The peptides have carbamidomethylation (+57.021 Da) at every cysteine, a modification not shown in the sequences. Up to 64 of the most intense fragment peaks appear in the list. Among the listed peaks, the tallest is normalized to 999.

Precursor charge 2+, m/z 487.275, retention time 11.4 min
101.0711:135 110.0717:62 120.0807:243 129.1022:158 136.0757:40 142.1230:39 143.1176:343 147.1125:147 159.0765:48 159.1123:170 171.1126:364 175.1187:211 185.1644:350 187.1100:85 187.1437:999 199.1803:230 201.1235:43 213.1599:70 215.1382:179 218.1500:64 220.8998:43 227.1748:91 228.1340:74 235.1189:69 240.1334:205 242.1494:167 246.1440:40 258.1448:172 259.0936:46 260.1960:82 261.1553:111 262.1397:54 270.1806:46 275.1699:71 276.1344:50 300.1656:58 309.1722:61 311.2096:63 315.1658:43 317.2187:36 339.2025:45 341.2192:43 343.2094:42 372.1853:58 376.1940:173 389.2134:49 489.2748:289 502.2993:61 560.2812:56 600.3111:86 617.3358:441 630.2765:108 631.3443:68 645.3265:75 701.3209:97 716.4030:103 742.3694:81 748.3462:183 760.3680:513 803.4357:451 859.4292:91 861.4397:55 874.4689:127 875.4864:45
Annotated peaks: 175.12 y1 +R, 376.19 y3 +SN, 489.27 y4 +I, 617.34 y5 +Q, 309.17 y5^2+, 716.40 y6 +V, 803.44 y7 +S, 874.47 y8 +A, 171.11 b2 +VA, 258.14 b3 +S, 600.31 y5-17, 300.17 y5-18^2+, 240.13 b3-18, 339.20 b4-18, 143.12 a2, 315.17 int(SVQ), 341.22 int(VQI), 101.07 imm Q
Putative peptide: VASVQISNR
Probability correct: 99%
Explained intensity: 38%
Observed mass: 972.535 Da
Residues whose order the peaks leave open: S7-N8

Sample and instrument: Derived from Arabidopsis thaliana. Experimental condition: material: anthers; time: flower stage 12-15; genotype: wild type; extract: anti-FLAG immunoprecipitation. Digested with trypsin. Spectra were acquired by HCD fragmentation; the instrument was LTQ.